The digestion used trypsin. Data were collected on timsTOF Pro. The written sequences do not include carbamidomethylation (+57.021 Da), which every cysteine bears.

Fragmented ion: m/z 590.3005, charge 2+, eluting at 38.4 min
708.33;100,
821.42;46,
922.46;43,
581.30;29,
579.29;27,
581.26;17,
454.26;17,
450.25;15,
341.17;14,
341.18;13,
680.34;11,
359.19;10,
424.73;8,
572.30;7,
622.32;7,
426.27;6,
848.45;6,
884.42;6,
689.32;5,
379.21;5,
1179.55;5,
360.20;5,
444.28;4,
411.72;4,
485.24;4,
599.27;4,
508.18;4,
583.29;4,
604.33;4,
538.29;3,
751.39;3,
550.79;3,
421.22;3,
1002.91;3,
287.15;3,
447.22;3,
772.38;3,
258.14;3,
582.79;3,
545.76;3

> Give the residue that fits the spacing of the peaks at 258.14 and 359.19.
Peak-to-peak difference 101.05; matches threonine (T), residue mass 101.05.

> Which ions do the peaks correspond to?
y3 at 379.21, y4 at 450.25, y5 at 579.29, y6 at 708.33, y7 at 821.42, y8 at 922.46, b3 at 258.14, b4 at 359.19, b4-H2O at 341.18, b5-H2O at 454.26, precursor-H2O 2+ at 581.30

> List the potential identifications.
SGLTIEEAFGR
Certainty: near certain

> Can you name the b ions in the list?
b3 and b4.